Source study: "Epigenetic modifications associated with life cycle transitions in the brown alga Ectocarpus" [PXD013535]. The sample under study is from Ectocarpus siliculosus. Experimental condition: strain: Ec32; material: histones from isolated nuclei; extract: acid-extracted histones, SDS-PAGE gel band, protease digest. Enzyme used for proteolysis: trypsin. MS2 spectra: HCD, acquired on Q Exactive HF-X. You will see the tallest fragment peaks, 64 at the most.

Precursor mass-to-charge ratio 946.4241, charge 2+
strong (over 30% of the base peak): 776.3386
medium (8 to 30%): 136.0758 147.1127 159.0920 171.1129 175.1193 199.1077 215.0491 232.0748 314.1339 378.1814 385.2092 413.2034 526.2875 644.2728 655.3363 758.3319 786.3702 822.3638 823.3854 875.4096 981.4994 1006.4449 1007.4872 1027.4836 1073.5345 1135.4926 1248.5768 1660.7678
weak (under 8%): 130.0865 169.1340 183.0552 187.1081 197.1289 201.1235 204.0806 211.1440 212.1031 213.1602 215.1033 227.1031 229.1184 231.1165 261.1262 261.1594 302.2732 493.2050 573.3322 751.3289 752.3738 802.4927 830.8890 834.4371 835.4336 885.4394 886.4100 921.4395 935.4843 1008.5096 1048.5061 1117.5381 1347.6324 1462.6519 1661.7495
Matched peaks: y1-NH3 = 130.0865, y1 = 147.1127, imm W = 159.0920, int. VP-CO = 169.1340, int. PT-CO = 171.1129, int. DV-CO = 187.1081, int. VP = 197.1289, int. PT = 199.1077, a2 = 204.0806, int. VL = 213.1602, int. DV = 215.1033, int. MV = 231.1165, b2 = 232.0748, int. PTD = 314.1339, y3 = 378.1814, int. PTDV = 413.2034, y4 = 493.2050, int. PTDVL = 526.2875, b6 = 644.2728, y6-H2O = 758.3319, y6 = 776.3386, y14-NH3++ = 822.3638, y14++ = 830.8890, y7 = 875.4096, b8 = 886.4100, y8 = 1006.4449, y9 = 1135.4926, y10 = 1248.5768, y11 = 1347.6324, y12 = 1462.6519, y14 = 1660.7678
Candidate sequences:
#1 AC(+57.02)PTDVLEMVPWDGC(+71.04)K | 75%
Observed mass: 1890.834 Da